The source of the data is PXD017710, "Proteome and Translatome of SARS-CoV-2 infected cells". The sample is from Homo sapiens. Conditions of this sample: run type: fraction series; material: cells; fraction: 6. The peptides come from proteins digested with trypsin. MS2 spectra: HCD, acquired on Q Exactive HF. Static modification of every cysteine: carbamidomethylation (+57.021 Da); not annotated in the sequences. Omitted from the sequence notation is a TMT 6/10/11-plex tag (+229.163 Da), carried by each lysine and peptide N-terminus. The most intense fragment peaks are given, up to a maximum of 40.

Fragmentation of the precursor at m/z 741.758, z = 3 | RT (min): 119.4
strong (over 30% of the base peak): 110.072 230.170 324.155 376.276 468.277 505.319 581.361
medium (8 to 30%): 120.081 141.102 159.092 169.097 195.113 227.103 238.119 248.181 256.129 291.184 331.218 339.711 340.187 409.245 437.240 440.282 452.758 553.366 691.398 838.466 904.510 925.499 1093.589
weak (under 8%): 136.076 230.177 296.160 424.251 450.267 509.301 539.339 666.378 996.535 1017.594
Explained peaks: {"y1 +K": 376.28, "y2 +E": 505.32, "y3 +W": 691.40, "y4 +F": 838.47, "y5 +S": 925.50, "y6 +A": 996.54, "y7 +P": 1093.59, "b1 +T": 331.22, "b2 +H": 468.28, "b3 +L": 581.36, "b3^2+": 291.18, "b4^2+ +P": 339.71, "b6 +PE": 904.51, "b6^2+": 452.76, "b7 +L": 1017.59, "b7^2+": 509.30, "b2-H2O": 450.27, "a2": 440.28, "a3": 553.37, "int PA-CO": 141.10, "int PA": 169.10, "int PP": 195.11, "int PE": 227.10, "int PAS-H2O": 238.12, "int PAS": 256.13, "int PPE": 324.16, "int PEL": 340.19, "int LPPE": 437.24, "immonium H": 110.07, "immonium F": 120.08, "immonium W": 159.09, "cleaved tag": 230.17}
Peptide call: THLPPELLPASFWEK, 99%
Mods: only the fixed ones; Molecular formula: C101[13C]8H165N21[15N]2O26; Bond coverage: 13 of 14; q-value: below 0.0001; Protein match: Sulfotransferase 1E1 (SULT1E1, P49888); Residues: 106-120; Organism: Homo sapiens